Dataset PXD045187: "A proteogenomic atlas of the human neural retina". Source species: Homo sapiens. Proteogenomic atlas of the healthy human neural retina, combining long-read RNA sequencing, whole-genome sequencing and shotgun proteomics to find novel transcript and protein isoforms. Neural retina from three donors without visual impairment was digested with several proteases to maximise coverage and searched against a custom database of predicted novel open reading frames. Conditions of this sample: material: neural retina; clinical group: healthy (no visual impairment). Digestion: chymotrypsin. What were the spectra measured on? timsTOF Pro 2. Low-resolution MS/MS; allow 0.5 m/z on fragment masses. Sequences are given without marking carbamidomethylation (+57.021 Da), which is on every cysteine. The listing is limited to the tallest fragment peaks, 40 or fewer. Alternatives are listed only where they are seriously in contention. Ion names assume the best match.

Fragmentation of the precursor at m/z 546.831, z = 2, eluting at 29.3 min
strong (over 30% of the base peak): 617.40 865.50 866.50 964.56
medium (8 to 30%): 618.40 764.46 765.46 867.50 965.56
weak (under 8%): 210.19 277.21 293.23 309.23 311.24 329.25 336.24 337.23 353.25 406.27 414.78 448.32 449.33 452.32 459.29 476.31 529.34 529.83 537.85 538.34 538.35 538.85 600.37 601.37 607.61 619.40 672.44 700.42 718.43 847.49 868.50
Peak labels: {"y5": 617.40, "y6": 764.46, "y7": 865.50, "y8": 964.56, "b3": 329.25, "b4": 476.31, "b6": 672.44, "b7++": 414.78, "y7-H2O": 847.49, "b2-H2O": 210.19, "b3-H2O": 311.24, "b4-NH3": 459.29, "a4": 448.32, "precursor-H2O++": 537.85, "y5 M+1": 618.40, "y6 M+1": 765.46, "y7 M+1": 866.50, "y8 M+1": 965.56}
Assignment: KVTFPVRVF (very high, 99%)
Formula: C54H85N13O11
Theoretical neutral mass: 1091.6492 Da
Share of listed intensity explained: 84%
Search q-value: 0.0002
Source protein: Purine nucleoside phosphorylase (PNP, P00491)
Residues: 95-103